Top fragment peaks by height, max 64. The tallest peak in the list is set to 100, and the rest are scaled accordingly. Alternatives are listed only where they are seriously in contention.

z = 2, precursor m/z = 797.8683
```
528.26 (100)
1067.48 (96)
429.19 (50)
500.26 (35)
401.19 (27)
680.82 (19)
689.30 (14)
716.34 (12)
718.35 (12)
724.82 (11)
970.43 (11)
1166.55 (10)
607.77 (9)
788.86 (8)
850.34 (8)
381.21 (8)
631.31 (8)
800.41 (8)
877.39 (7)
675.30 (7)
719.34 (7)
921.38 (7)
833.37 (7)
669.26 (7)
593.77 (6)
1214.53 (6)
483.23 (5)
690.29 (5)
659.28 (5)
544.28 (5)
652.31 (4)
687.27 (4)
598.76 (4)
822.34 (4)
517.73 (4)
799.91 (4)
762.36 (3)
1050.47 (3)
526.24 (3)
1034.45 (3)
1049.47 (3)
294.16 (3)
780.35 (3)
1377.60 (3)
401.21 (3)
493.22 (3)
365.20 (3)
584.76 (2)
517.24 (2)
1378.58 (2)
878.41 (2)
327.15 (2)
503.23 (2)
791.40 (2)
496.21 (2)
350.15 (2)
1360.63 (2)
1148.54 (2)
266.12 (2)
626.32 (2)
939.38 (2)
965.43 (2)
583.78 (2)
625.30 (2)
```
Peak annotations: 718.35 y6; 833.37 y7; 970.43 y8; 1067.48 y9; 1166.55 y10; 583.78 y10(2+); 652.31 y11(2+); 1360.63 y12; 680.82 y12(2+); 716.34 y13(2+); 429.19 b4; 528.26 b5; 762.36 b7; 877.39 b8; 724.82 b13(2+); 1049.47 y9-H2O; 1148.54 y10-H2O; 401.19 a4; 500.26 a5; 788.86 p-H2O(2+); 266.12 AGH internal; 294.16 GHV internal; 350.15 PHD internal; 1050.47 y9-H2O+i
Ranking:
1. YAGHVPHDASYYSK | 99%
Molecular formula: C73H99N19O22
Calculated mass: 1593.7212 Da
Precursor error: +0.5 ppm
Share of listed intensity explained: 71%
Bond coverage: 9 of 13

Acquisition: Sample from Adineta vaga. Sample details: material: whole animal soluble protein extract. Cleaved with trypsin. The instrument in this experiment was timsTOF Pro.